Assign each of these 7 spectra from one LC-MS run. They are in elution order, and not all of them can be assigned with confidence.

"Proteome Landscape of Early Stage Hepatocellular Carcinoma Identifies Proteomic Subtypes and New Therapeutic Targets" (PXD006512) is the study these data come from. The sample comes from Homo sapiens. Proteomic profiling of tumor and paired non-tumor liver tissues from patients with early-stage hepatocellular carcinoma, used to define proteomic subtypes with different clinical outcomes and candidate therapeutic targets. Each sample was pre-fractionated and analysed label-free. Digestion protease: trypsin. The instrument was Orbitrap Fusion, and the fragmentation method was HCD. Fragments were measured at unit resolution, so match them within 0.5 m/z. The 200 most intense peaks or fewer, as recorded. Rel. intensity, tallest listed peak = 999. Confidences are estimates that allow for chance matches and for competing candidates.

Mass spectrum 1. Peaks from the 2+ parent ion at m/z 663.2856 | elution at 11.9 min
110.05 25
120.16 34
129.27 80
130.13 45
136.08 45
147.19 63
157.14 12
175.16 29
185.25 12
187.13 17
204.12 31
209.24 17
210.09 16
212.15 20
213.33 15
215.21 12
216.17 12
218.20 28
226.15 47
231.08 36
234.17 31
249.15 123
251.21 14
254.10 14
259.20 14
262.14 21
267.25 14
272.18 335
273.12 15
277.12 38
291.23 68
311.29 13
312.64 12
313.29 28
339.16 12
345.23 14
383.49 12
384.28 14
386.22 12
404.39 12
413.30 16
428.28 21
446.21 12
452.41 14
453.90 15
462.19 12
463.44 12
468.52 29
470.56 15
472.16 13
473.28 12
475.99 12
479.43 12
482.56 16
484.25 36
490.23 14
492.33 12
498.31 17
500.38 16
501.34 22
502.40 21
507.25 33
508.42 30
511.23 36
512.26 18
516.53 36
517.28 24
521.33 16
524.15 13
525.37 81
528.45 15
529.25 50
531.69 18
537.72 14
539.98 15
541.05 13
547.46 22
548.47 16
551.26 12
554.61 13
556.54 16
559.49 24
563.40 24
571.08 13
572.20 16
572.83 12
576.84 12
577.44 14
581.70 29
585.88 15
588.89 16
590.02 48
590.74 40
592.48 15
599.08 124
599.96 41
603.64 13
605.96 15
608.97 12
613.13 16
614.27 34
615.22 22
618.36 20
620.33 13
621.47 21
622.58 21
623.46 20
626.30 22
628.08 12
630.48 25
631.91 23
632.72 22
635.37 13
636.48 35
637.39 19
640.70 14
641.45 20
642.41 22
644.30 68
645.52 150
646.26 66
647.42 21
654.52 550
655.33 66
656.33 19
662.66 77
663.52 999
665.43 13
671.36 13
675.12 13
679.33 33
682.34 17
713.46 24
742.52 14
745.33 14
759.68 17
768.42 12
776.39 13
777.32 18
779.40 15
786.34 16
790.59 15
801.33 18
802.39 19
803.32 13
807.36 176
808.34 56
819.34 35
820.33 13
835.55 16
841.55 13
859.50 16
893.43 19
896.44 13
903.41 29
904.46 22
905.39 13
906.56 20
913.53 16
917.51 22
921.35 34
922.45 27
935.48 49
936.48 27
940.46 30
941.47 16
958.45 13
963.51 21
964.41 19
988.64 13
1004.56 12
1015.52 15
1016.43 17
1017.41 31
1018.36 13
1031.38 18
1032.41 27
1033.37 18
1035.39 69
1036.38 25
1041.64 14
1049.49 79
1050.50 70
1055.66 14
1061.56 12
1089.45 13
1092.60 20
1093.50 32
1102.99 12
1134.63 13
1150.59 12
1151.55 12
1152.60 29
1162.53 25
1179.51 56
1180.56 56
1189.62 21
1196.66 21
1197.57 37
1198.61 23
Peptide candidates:
1. EFNKYDTDGSK + a sodium ion in place of a proton (+21.982 Da) (site open): high, 90%
Fragment assignments: 120.16 (immonium F) | 136.08 (immonium Y) | 147.19 (y1+) | 234.17 (y2+) | 249.15 (a2+) | 259.20 (b2-H2O+) | 277.12 (b2+) | 291.23 (y3+) | 428.28 (y4+) | 511.23 (y5-H2O+) | 525.37 (y9++) | 529.25 (y5+) | 599.08 (y10++) | 626.30 (y6-H2O+) | 644.30 (y6+) | 654.52 (parent-H2O++) | 682.34 (b5+) | 779.40 (b6-H2O+) | 807.36 (y7+) | 808.34 (y7+ isotope) | 935.48 (y8+) | 936.48 (y8+ isotope) | 1017.41 (b8-H2O+) | 1018.36 (b8-H2O+ isotope) | 1035.39 (b8+) | 1036.38 (b8+ isotope) | 1049.49 (y9+) | 1179.51 (b10+)

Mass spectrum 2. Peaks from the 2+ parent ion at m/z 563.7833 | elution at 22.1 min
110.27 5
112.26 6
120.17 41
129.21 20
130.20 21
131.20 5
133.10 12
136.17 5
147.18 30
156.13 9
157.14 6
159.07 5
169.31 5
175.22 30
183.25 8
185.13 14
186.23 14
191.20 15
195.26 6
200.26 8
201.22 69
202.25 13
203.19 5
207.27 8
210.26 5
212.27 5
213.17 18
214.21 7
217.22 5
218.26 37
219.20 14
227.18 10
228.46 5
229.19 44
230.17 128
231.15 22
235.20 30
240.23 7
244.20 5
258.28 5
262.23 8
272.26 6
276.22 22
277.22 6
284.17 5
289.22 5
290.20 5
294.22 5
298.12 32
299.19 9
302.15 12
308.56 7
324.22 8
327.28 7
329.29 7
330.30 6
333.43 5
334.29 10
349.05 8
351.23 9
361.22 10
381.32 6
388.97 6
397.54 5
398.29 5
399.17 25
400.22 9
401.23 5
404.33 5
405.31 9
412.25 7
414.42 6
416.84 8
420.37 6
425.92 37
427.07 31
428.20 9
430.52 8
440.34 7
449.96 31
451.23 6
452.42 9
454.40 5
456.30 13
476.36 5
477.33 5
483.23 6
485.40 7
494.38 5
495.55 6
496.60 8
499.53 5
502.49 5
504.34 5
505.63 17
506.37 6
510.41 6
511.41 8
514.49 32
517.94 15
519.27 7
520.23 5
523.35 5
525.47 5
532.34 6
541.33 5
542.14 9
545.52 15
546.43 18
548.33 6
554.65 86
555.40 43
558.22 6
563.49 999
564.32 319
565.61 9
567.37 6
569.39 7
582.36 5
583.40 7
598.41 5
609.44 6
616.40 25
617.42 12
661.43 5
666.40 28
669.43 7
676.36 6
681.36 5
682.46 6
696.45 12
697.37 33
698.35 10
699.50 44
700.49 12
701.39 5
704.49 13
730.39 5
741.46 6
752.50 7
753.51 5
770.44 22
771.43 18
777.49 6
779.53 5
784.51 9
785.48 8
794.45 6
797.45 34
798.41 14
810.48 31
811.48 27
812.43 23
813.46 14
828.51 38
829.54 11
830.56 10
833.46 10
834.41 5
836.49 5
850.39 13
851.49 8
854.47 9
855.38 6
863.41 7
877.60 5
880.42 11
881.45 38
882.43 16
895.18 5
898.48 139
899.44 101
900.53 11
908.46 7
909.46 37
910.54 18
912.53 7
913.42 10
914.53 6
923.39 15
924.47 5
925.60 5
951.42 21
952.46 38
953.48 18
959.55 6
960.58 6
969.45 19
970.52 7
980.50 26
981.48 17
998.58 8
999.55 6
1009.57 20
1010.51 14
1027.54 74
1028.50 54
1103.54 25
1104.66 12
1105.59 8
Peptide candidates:
1. VETTEDLVAK with a sodium ion in place of a proton (+21.982 Da) (unlocalised): high, 90%
Fragment assignments: 129.21 (y1-H2O+) | 147.18 (y1+) | 201.22 (a2+) | 218.26 (y2+) | 229.19 (b2+) | 302.15 (a3+) | 449.96 (y8++) | 514.49 (y9++) | 545.52 (y5+) | 554.65 (parent-H2O++) | 582.36 (b5+) | 696.45 (y6+) | 697.37 (b6+) | 698.35 (b6+ isotope) | 797.45 (y7+) | 798.41 (y7+ isotope) | 810.48 (b7+) | 898.48 (y8+) | 899.44 (y8+ isotope) | 909.46 (b8+) | 910.54 (b8+ isotope) | 980.50 (b9+) | 981.48 (b9+ isotope) | 1009.57 (y9-H2O+) | 1010.51 (y9-H2O+ isotope) | 1027.54 (y9+) | 1028.50 (y9+ isotope)

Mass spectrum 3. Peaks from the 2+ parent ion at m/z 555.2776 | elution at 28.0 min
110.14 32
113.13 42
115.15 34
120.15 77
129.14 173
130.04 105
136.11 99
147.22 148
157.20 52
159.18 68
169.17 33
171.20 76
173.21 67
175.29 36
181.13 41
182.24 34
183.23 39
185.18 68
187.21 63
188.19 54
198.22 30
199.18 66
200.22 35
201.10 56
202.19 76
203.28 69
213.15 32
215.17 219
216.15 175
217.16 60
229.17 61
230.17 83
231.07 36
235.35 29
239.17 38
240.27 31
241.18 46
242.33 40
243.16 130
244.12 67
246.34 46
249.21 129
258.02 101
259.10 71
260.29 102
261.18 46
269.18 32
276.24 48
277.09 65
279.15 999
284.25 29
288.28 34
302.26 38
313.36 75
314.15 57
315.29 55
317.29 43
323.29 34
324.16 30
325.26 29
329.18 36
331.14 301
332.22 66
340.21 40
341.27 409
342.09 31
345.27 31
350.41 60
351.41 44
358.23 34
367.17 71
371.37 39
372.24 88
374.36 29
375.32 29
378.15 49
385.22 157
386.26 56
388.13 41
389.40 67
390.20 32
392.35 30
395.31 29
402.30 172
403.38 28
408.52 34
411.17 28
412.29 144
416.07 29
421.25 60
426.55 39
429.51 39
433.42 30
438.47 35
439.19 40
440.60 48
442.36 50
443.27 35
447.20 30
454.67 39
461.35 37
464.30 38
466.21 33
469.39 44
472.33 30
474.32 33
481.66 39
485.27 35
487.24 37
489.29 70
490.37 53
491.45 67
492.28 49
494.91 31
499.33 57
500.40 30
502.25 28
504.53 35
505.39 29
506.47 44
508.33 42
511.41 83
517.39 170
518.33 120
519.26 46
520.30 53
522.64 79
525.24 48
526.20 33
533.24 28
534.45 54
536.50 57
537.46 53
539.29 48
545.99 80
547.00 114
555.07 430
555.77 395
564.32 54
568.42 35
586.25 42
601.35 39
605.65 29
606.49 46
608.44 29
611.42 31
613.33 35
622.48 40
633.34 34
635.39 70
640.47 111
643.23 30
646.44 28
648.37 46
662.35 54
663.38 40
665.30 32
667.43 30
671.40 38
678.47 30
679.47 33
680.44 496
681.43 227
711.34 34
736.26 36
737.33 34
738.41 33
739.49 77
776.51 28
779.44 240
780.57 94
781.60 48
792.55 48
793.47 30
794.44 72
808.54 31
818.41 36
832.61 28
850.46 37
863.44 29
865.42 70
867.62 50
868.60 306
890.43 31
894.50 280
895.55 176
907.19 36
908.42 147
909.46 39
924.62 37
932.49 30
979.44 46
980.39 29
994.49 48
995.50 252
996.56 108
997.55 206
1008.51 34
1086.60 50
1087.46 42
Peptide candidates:
1. TNDVYDAALK: very high, 99%
Precursor mass error: +0.5 ppm | Residues whose order the peaks leave open: none
Fragment assignments: 129.14 (y1-H2O+) | 136.11 (immonium Y) | 147.22 (y1+) | 216.15 (b2+) | 243.16 (y2-NH3+) | 260.29 (y2+) | 331.14 (b3+) | 385.22 (y4-NH3+) | 386.26 (y4-NH3+ isotope) | 402.30 (y4+) | 403.38 (y4+ isotope) | 412.29 (b4-H2O+) | 499.33 (y5-H2O+) | 517.39 (y5+) | 680.44 (y6+) | 681.43 (y6+ isotope) | 779.44 (y7+) | 780.57 (y7+ isotope) | 850.46 (b8+) | 894.50 (y8+) | 895.55 (y8+ isotope) | 1008.51 (y9+)

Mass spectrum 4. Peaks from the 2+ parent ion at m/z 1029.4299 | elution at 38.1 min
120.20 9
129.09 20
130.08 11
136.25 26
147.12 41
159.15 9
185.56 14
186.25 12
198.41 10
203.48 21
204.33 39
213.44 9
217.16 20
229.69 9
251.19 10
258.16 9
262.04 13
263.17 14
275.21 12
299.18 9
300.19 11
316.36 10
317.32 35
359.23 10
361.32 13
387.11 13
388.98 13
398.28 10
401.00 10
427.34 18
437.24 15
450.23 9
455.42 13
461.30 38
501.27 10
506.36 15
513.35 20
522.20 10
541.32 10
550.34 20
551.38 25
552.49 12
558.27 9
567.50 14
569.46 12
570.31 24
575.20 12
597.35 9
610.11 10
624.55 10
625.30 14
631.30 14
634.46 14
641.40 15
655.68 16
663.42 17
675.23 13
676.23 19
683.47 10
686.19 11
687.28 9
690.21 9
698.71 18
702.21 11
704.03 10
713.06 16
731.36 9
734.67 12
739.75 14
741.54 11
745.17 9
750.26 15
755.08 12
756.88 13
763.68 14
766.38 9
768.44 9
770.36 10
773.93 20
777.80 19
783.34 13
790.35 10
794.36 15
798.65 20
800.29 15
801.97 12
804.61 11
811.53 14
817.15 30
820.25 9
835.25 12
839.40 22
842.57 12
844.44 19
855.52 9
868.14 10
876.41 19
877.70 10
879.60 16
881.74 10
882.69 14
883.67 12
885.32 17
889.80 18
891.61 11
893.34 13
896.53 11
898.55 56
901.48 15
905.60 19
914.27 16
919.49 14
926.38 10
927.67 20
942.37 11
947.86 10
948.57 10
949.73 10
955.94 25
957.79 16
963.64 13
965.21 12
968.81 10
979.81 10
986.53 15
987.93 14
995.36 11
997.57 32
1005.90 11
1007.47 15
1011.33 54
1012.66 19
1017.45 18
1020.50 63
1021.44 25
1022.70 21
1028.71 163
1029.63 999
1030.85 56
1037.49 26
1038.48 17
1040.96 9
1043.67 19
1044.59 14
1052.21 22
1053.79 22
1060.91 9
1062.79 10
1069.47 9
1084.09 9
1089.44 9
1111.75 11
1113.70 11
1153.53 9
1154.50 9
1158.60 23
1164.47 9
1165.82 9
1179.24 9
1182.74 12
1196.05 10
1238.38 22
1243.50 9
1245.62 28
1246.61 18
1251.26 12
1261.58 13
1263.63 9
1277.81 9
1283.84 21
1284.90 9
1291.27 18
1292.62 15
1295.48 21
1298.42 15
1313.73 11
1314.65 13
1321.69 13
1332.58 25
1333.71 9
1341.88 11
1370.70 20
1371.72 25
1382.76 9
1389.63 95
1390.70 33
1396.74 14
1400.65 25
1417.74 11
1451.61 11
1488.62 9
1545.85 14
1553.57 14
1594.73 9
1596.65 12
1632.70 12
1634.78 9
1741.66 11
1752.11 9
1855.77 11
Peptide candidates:
1. FDYSGVGSSDGNSEESTLGK with a sodium ion in place of a proton (+21.982 Da); the site is not settled: high, 90%
Fragment assignments: 136.25 (immonium Y) | 147.12 (y1+) | 186.25 (y2-H2O+) | 204.33 (y2+) | 263.17 (b2+) | 317.32 (y3+) | 398.28 (a3+) | 513.35 (b4+) | 570.31 (b5+) | 634.46 (y6+) | 641.40 (a6+) | 817.15 (y17++) | 898.55 (y18++) | 1020.50 (parent-H2O++) | 1037.49 (b10+) | 1038.48 (b10+ isotope) | 1158.60 (y11+) | 1245.62 (y12+) | 1246.61 (y12+ isotope) | 1295.48 (b13+) | 1314.65 (y13-H2O+) | 1332.58 (y13+) | 1333.71 (y13+ isotope) | 1389.63 (y14+) | 1390.70 (y14+ isotope) | 1553.57 (b15+) | 1632.70 (y17+) | 1741.66 (b17+)

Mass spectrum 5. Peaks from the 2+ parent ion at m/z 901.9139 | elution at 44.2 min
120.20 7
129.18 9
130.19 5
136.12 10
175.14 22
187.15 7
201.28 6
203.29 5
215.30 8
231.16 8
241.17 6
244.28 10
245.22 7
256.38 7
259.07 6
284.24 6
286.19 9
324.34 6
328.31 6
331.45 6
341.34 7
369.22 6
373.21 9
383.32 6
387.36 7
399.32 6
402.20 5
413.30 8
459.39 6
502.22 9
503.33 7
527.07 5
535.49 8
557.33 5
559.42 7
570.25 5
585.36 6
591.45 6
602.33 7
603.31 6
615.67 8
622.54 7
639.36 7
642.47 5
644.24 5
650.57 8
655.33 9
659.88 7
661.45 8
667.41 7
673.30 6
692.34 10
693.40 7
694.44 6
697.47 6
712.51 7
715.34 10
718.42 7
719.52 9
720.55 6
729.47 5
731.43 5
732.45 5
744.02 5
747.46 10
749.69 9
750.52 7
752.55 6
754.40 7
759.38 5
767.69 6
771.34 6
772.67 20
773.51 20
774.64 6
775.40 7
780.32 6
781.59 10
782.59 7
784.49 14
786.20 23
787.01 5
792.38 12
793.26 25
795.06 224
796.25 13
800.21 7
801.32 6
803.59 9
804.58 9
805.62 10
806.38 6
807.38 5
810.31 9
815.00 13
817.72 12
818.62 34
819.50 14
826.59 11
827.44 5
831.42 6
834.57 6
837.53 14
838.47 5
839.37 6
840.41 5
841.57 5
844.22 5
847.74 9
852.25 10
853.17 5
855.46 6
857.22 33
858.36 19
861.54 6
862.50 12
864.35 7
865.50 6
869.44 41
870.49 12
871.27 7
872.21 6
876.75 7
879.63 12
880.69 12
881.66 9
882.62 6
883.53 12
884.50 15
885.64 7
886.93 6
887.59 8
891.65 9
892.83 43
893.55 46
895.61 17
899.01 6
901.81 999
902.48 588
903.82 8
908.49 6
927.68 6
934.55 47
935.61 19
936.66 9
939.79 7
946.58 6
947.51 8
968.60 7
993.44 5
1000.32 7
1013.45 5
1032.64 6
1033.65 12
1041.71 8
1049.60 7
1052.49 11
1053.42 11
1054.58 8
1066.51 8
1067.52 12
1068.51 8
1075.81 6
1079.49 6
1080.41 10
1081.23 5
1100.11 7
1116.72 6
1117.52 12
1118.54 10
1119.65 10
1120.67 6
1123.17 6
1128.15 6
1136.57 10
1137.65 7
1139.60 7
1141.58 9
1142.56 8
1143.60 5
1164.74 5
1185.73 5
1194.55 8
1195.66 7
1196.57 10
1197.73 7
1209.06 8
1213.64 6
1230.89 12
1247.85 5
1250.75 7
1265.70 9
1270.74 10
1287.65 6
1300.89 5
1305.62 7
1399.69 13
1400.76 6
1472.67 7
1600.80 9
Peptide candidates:
1. VDATEESDLAQQYGVR + a sodium ion in place of a proton (+21.982 Da) (site open): high, 90%
Fragment assignments: 136.12 (immonium Y) | 175.14 (y1+) | 187.15 (a2+) | 286.19 (b3+) | 369.22 (b4-H2O+) | 387.36 (b4+) | 667.41 (b6+) | 754.40 (b7+) | 786.20 (y14-H2O++) | 795.06 (y14++) | 869.44 (b8+) | 870.49 (b8+ isotope) | 892.83 (parent-H2O++) | 934.55 (y8+) | 935.61 (y8+ isotope) | 1049.60 (y9+) | 1136.57 (y10+) | 1137.65 (y10+ isotope) | 1265.70 (y11+) | 1472.67 (b13+)

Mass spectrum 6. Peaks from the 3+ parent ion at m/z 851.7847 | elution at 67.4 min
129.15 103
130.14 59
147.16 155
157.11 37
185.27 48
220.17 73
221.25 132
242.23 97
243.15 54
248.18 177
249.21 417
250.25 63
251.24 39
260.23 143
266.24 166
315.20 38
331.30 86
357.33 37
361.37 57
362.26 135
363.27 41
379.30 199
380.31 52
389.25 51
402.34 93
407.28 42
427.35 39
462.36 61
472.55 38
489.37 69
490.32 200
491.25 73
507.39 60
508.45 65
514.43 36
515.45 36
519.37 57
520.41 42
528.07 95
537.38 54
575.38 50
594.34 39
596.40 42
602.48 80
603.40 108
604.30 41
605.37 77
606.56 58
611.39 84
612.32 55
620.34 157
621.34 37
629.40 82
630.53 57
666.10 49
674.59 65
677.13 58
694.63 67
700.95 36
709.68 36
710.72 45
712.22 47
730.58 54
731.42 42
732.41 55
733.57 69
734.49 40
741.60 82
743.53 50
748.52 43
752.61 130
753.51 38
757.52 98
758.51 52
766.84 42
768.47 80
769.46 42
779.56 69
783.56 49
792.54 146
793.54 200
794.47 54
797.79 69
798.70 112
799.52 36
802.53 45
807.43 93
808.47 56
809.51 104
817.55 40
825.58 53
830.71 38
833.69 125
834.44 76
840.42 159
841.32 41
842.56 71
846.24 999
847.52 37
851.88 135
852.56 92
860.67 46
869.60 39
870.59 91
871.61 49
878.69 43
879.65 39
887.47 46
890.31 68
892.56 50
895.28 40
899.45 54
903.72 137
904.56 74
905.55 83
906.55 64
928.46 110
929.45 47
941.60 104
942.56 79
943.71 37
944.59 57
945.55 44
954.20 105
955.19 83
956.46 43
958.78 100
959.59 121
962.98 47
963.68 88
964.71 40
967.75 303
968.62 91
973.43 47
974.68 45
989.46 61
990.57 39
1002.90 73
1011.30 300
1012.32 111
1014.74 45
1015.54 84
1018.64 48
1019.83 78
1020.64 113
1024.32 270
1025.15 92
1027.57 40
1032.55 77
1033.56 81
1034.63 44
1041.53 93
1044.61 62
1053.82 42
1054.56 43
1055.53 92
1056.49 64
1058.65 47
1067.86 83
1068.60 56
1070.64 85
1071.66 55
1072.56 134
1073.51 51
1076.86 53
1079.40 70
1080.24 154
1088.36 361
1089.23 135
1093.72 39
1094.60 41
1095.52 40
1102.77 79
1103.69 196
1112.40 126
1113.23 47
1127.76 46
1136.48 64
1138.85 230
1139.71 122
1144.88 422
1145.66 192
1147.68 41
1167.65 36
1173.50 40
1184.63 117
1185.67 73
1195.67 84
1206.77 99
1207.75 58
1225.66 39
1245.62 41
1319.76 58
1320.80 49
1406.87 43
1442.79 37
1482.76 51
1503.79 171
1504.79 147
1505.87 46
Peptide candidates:
1. QHLQIQSSQPSLNEAIQNLAAIK and a sodium ion in place of a proton (+21.982 Da), position not fixed by the fragments: high, 90%
Fragment assignments: 129.15 (y1-H2O+) | 147.16 (y1+) | 242.23 (y2-H2O+) | 248.18 (b2-H2O+) | 249.21 (b2-NH3+) | 260.23 (y2+) | 266.24 (b2+) | 331.30 (y3+) | 362.26 (b3-NH3+) | 363.27 (b3-NH3+ isotope) | 379.30 (b3+) | 380.31 (b3+ isotope) | 402.34 (y4+) | 490.32 (b4-NH3+) | 491.25 (b4-NH3+ isotope) | 507.39 (b4+) | 603.40 (b5-NH3+) | 604.30 (b5-NH3+ isotope) | 611.39 (y6-H2O+) | 620.34 (b5+) | 621.34 (b5+ isotope) | 629.40 (y6+) | 748.52 (b6+) | 752.61 (y14++) | 757.52 (y7+) | 758.51 (y7+ isotope) | 846.24 (parent-H2O+++) | 870.59 (y8+) | 871.61 (y8+ isotope) | 903.72 (y17++) | 905.55 (b8-NH3+) | 941.60 (y9+) | 942.56 (y9+ isotope) | 954.20 (b17-H2O++) | 967.75 (y18++) | 1011.30 (b18-H2O++) | 1024.32 (y19++) | 1033.56 (b9-NH3+) | 1034.63 (b9-NH3+ isotope) | 1088.36 (y20++) | 1112.40 (b20++) | 1138.85 (b21-H2O++) | 1144.88 (y21++) | 1206.77 (y11+) | 1207.75 (y11+ isotope) | 1319.76 (y12+) | 1320.80 (y12+ isotope) | 1406.87 (y13+) | 1503.79 (y14+) | 1504.79 (y14+ isotope)

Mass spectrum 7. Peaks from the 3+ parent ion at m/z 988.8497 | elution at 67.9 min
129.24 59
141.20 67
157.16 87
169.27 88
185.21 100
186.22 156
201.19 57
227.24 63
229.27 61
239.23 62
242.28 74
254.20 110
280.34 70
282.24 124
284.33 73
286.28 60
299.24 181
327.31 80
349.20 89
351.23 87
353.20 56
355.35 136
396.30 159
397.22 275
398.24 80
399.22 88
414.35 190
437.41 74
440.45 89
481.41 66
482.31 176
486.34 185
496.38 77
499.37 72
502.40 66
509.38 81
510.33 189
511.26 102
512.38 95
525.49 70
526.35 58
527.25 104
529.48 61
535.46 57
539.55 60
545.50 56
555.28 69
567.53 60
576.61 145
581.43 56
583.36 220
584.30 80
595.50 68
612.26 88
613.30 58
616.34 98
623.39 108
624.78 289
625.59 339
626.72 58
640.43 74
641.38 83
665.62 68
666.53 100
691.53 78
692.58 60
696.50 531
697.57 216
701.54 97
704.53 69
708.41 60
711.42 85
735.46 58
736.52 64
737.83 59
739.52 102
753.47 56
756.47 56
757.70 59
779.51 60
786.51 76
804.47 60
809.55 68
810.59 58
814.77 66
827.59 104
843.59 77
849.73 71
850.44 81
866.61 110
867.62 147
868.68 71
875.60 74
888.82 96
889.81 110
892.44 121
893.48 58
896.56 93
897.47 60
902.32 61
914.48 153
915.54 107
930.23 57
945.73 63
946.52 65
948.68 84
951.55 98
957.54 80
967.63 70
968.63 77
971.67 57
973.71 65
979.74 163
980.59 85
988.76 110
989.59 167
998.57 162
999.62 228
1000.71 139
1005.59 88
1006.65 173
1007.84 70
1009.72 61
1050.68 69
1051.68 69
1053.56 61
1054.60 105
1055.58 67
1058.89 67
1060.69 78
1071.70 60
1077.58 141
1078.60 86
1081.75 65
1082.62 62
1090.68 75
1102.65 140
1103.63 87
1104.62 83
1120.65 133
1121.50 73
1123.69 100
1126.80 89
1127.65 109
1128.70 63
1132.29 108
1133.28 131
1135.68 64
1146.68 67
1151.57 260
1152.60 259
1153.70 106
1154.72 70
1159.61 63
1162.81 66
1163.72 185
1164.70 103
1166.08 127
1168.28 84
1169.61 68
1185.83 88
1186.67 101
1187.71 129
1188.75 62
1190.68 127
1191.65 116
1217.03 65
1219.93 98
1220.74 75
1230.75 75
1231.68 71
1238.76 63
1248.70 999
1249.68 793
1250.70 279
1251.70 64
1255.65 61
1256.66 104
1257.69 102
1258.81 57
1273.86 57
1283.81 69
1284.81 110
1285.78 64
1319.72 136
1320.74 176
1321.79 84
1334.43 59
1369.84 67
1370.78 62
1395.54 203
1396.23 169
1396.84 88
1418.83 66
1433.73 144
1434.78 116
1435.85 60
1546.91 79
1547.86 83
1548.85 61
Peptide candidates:
1. QGIDILYSGSQK[Carbamidomethyl]ALNAPPGTSLISFSDK: moderate, 75%
2. anything else: very low, 25%
Fragment assignments: 186.22 (b2+) | 282.24 (b3-NH3+) | 299.24 (b3+) | 349.20 (y3+) | 396.30 (b4-H2O+) | 397.22 (b4-NH3+) | 398.24 (b4-NH3+ isotope) | 414.35 (b4+) | 496.38 (y4+) | 509.38 (b5-H2O+) | 510.33 (b5-NH3+) | 583.36 (y5+) | 584.30 (y5+ isotope) | 623.39 (b6-NH3+) | 640.43 (b6+) | 696.50 (y6+) | 697.57 (y6+ isotope) | 786.51 (b7-NH3+) | 896.56 (y8+) | 897.47 (y8+ isotope) | 1009.72 (y19++) | 1054.60 (y10+) | 1055.58 (y10+ isotope) | 1081.75 (y21++) | 1151.57 (y11+) | 1219.93 (y23++) | 1230.75 (y12-H2O+) | 1248.70 (y12+) | 1249.68 (y12+ isotope) | 1319.72 (y13+) | 1433.73 (y14+) | 1434.78 (y14+ isotope) | 1546.91 (y15+) | 1547.86 (y15+ isotope)